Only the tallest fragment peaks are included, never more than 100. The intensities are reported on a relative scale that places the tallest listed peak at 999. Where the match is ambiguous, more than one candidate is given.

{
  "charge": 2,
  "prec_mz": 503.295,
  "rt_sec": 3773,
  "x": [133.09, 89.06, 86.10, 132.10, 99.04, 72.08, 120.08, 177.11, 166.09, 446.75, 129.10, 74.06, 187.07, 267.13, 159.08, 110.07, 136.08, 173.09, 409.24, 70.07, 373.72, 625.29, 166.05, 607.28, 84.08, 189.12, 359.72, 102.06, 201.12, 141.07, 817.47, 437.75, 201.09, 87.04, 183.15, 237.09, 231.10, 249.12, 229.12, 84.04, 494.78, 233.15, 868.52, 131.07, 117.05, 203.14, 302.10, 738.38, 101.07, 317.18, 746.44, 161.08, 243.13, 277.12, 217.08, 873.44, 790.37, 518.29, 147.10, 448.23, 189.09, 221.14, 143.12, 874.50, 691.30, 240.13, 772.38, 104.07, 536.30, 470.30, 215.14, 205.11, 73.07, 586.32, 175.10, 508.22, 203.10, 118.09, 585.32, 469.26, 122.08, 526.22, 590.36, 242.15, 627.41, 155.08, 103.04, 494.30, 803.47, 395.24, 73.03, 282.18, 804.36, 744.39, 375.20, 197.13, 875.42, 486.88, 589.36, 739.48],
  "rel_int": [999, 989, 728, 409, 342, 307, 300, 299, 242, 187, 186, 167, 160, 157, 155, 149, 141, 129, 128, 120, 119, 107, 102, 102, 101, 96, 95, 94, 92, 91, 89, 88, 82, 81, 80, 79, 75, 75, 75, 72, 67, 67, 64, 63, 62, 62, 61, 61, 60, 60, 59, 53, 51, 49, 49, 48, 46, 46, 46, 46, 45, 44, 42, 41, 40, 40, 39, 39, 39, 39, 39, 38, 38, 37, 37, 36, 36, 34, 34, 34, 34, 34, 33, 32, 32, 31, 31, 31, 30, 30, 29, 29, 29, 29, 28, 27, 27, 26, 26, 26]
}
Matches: {"HERIPLAGL": 0.99}
Modified residues: none
Calculated monoisotopic mass: 1004.5767 Da
Share of listed intensity explained: 25%
Protein match: Rap1 GTPase-activating protein 2 (RAP1GAP2, Q684P5)
Location: 206-214
Species: Homo sapiens
Observed mass: 1004.575 Da
Explained peaks: 70.07 -> imm. P, 84.04 -> imm. E-H2O, 86.10 -> imm. L/I, 102.06 -> imm. E, 110.07 -> imm. H, 132.10 -> y1, 189.12 -> y2, 242.15 -> y3-H2O, 282.18 -> internal PLA, 317.18 -> b5(2+), 373.72 -> b6(2+), 409.24 -> b7(2+), 437.75 -> b8(2+), 470.30 -> y5, 494.30 -> prec-H2O(2+), 494.78 -> prec-NH3(2+), 518.29 -> b4-H2O, 536.30 -> b4, 739.48 -> y7, 746.44 -> b6, 817.47 -> b7, 868.52 -> y8, 874.50 -> b8

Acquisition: Origin (species): Homo sapiens. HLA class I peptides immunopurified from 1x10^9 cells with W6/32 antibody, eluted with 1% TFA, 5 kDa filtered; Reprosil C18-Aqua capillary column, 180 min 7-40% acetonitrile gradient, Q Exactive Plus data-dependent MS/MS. Conditions of this sample: strain: HMy2.C1R transfected with HLA-B*40:02; material: B lymphoblastoid cells; extract: HLA class I-bound peptides (W6/32 immunoaffinity, acid elution). These are peptides measured without any protease digest. Fragmentation | HCD.